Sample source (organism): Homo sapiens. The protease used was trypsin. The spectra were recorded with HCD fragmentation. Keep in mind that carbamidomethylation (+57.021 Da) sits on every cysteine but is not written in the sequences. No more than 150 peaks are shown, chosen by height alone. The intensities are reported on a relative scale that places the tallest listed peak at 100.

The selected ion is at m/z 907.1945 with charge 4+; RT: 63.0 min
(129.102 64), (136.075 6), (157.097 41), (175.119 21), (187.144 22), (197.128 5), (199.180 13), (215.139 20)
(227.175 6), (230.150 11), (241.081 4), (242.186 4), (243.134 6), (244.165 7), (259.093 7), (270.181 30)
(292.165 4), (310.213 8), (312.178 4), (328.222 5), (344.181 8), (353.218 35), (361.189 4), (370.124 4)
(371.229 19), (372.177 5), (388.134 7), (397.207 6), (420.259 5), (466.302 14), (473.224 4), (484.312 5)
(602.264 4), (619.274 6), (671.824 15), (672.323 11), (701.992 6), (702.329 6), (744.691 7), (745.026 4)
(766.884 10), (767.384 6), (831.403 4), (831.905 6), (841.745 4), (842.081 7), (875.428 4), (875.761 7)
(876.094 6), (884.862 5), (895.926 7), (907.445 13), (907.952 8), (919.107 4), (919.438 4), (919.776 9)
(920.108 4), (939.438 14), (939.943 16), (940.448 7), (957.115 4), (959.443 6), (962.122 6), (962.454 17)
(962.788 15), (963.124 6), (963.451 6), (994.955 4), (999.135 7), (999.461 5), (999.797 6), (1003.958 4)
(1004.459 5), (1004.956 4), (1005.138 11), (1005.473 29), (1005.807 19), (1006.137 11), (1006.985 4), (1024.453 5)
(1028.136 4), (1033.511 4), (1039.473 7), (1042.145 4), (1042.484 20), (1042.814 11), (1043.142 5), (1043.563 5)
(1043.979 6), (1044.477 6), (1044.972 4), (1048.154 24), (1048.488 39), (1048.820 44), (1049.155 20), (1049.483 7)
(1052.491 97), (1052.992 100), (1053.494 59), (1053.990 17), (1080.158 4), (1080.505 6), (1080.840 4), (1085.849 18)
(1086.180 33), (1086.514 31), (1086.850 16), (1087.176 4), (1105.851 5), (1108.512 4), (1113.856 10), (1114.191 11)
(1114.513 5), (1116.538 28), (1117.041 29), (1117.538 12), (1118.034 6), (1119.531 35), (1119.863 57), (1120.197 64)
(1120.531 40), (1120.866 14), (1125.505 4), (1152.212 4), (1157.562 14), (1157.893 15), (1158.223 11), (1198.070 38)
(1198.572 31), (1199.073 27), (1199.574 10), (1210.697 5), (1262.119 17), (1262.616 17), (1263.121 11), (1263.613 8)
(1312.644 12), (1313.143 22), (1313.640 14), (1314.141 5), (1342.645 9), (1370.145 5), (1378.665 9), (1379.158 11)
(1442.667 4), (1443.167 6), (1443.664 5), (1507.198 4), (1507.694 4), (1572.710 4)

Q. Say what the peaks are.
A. 129.102 is a1 | 136.075 is imm. Y | 157.097 is b1 | 175.119 is y1 | 187.144 is internal IT-CO | 197.128 is internal IT-H2O | 215.139 is internal IT | 230.150 is internal TK | 241.081 is internal EE-H2O | 242.186 is a2 | 243.134 is internal LE | 259.093 is internal EE | 270.181 is b2 | 292.165 is internal KY | 310.213 is internal ITL-H2O | 312.178 is y2 | 328.222 is internal ITL | 344.181 is internal TLE | 353.218 is b3-H2O | 361.189 is internal MTK | 370.124 is internal EEE-H2O | 371.229 is b3 | 372.177 is internal LEE | 388.134 is internal EEE | 420.259 is internal KYK | 466.302 is b4-H2O | 473.224 is internal TLEE | 484.312 is b4 | 619.274 is y4 | 701.992 is y17(3+) | 702.329 is y17(3+) M+1 | 744.691 is y18(3+) | 745.026 is y18(3+) M+1 | 766.884 is y12(2+) | 767.384 is y12(2+) M+1 | 831.403 is y13(2+) | 831.905 is y13(2+) M+1 | 841.745 is y20(3+) | 842.081 is y20(3+) M+1 | 875.428 is y21(3+) | 875.761 is y21(3+) M+1 | 876.094 is y21(3+) M+2 | 895.926 is y14(2+) | 919.107 is y22(3+) | 919.438 is y22(3+) M+1 | 919.776 is y22(3+) M+2 | 920.108 is y22(3+) M+3 | 939.438 is y15(2+) | 939.943 is y15(2+) M+1 | 940.448 is y15(2+) M+2 | 962.122 is y23(3+) | 962.454 is y7 | 963.451 is y7 M+1 | 994.955 is y16-H2O(2+) | 1003.958 is y16(2+) | 1004.459 is y16(2+) M+1 | 1004.956 is y16(2+) M+2 | 1005.138 is y24(3+) | 1005.473 is y24(3+) M+1 | 1005.807 is y24(3+) M+2 | 1006.137 is y24(3+) M+3 | 1043.979 is y17-NH3(2+) | 1044.477 is y17-NH3(2+) M+1 | 1044.972 is y17-NH3(2+) M+2 | 1048.154 is y25(3+) | 1048.488 is y25(3+) M+1 | 1048.820 is y25(3+) M+2 | 1049.155 is y25(3+) M+3 | 1052.491 is y17(2+) | 1052.992 is y17(2+) M+1 | 1053.494 is y17(2+) M+2 | 1053.990 is y17(2+) M+3 | 1085.849 is y26(3+) | 1086.180 is y26(3+) M+1 | 1086.514 is y26(3+) M+2 | 1086.850 is y26(3+) M+3 | 1116.538 is y18(2+) | 1117.041 is y18(2+) M+1 | 1117.538 is y18(2+) M+2 | 1118.034 is y18(2+) M+3 | 1119.531 is y27(3+) | 1119.863 is y27(3+) M+1 | 1120.197 is y27(3+) M+2 | 1120.531 is y27(3+) M+3 | 1198.070 is y19(2+) | 1198.572 is y19(2+) M+1 | 1199.073 is y19(2+) M+2 | 1199.574 is y19(2+) M+3 | 1262.119 is y20(2+) | 1262.616 is y20(2+) M+1 | 1263.121 is y20(2+) M+2 | 1263.613 is y20(2+) M+3 | 1312.644 is y21(2+) | 1313.143 is y21(2+) M+1 | 1313.640 is y21(2+) M+2 | 1314.141 is y21(2+) M+3 | 1442.667 is y23(2+) | 1443.167 is y23(2+) M+1 | 1443.664 is y23(2+) M+2 | 1507.198 is y24(2+) | 1507.694 is y24(2+) M+1

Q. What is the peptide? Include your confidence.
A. (+43.01)-LITLEEEMTKYKPESEELTAERITEFCHR
Chance of being right: 0.99
Next best: none close

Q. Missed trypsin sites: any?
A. Missed cleavage count: 2; located after K10 and R22.